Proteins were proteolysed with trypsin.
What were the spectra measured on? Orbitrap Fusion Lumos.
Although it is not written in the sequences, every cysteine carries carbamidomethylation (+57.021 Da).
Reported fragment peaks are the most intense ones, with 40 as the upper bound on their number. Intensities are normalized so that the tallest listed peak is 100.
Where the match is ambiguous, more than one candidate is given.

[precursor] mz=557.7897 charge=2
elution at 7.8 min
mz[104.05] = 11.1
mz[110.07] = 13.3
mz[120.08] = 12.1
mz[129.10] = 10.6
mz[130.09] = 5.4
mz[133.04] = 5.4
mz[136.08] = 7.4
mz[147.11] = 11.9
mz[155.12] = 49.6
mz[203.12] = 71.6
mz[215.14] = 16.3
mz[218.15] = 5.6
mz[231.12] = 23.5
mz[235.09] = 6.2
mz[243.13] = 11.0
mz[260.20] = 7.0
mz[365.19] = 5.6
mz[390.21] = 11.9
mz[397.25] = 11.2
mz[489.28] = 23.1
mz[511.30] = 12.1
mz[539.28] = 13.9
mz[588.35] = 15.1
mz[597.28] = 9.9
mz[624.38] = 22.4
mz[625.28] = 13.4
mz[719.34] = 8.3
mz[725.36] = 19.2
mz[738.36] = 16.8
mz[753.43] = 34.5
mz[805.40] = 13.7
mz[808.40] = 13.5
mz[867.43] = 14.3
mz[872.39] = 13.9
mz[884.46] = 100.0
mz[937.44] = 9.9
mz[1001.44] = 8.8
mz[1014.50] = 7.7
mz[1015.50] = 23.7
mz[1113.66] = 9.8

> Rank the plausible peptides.
VMMELNHLK (confidence 0.99)

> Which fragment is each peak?
147.11 = y1; 260.20 = y2; 397.25 = y3; 511.30 = y4; 624.38 = y5; 753.43 = y6; 884.46 = y7; 1015.50 = y8; 231.12 = b2; 129.10 = y1-H2O; 130.09 = y1-NH3; 867.43 = y7-NH3; 203.12 = a2; 365.19 = int LNH; 104.05 = M immonium; 110.07 = H immonium
Further peaks fit a co-eluting peptide: IEM(ox)WSYAAK, charge 2, m/z 557.77; its peaks: 218.15 = y2; 243.13 = b2; 539.28 = y5; 725.36 = y6; 872.39 = y7; 1001.44 = y8